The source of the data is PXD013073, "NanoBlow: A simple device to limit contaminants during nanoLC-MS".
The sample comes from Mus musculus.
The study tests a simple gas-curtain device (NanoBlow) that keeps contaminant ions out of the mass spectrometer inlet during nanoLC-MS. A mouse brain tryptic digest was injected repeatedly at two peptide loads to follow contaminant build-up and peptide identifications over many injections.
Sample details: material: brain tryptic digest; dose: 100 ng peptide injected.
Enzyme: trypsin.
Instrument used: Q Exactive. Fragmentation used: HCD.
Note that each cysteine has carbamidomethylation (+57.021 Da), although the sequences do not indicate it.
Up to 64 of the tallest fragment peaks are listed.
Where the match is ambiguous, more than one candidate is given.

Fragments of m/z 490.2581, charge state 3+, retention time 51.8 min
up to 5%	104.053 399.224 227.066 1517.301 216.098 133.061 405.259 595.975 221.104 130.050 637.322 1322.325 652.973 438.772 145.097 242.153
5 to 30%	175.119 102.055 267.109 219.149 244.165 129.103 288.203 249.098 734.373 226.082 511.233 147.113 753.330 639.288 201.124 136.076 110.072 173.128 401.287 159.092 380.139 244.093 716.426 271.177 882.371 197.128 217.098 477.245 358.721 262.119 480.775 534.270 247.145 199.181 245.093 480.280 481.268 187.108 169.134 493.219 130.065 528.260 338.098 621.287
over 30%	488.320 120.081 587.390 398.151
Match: EHMIQNEVSILR
Estimated confidence: confident
PTMs: none; Chemical formula: C62H105N19O20S; Cleavages seen: 10 of 11; Protein: Serine/threonine-protein kinase DCLK1 (Dclk1, Q9JLM8); Location: 446-457; Species: Mus musculus; Order not fixed by the main ion series: E1-H2
Fragment matches:
  175.12 y1
  288.20 y2
  401.29 y3
  488.32 y4
  587.39 y5
  716.43 y6
  358.72 y6(2+)
  267.11 b2
  398.15 b3
  511.23 b4
  639.29 b5
  753.33 b6
  882.37 b7
  271.18 y2-NH3
  249.10 b2-H2O
  380.14 b3-H2O
  493.22 b4-H2O
  621.29 b5-H2O
  102.06 a1
  173.13 int. SI-CO
  187.11 int. VS
  201.12 int. SI
  216.10 int. NE-CO
  226.08 int. NE-H2O
  244.09 int. NE
  104.05 imm M
  110.07 imm H